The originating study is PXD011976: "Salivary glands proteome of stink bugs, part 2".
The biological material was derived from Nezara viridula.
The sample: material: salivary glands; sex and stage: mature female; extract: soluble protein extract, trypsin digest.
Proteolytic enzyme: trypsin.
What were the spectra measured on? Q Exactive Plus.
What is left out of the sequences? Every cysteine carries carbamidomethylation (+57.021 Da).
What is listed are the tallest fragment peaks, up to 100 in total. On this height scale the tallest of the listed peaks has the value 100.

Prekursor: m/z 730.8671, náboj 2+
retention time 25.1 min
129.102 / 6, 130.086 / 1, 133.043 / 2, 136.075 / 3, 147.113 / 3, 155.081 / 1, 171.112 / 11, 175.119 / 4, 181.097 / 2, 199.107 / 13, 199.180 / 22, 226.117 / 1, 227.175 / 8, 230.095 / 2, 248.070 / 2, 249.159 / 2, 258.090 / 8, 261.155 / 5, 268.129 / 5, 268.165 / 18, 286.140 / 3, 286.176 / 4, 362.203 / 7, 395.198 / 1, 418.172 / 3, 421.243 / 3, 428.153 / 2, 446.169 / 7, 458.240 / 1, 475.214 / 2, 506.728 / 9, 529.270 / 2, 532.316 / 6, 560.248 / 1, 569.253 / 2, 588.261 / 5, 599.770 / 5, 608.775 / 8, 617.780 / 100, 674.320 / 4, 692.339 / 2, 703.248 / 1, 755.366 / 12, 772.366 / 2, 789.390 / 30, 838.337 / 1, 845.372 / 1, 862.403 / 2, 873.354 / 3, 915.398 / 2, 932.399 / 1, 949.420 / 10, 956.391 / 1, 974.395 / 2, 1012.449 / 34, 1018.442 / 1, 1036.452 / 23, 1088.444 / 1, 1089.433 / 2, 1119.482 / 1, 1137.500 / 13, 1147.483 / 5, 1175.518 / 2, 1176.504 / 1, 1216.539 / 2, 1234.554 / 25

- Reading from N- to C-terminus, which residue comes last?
  It is lysine (K).

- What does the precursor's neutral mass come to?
  1459.720 Da, which is the difference m/z − 1.00728 multiplied by 2.

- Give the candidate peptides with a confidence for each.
  LLPTSCPCGLTNK (0.99)

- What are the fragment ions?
  - y1, 147.113
- y2, 261.155
- y3, 362.203
- y6, 692.339
- y7, 789.390
- y7++, 395.198
- y8, 949.420
- y8++, 475.214
- y9, 1036.452
- y10, 1137.500
- y10++, 569.253
- y11, 1234.554
- y11++, 617.780
- y12++, 674.320
- b2, 227.175
- y1-H2O, 129.102
- y1-NH3, 130.086
- y7-NH3, 772.366
- y8-NH3, 932.399
- y9-H2O, 1018.442
- y10-H2O, 1119.482
- y10-H2O++, 560.248
- y11-H2O, 1216.539
- y11-H2O++, 608.775
- a2, 199.180
- int(GL), 171.112
- int(PT-H2O), 181.097
- int(PT), 199.107
- int(CP-CO), 230.095
- int(SC), 248.070
- int(CP), 258.090
- int(PTS-H2O), 268.129
- int(PTS), 286.140
- int(PTSC), 446.169
- int(PTSCPC), 703.248
- imm. C(cam), 133.043

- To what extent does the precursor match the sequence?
  Against the calculated m/z of 730.8654, the error is +2.3 ppm.

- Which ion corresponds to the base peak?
  Peak at m/z 617.780, assigned y11++: the last 11 residues (PTSCPCGLTNK), charge 2+.

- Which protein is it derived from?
  Peptidase S1 domain-containing protein (NEZAVI_LOCUS7034, A0A9P0H897), residues 17 to 29.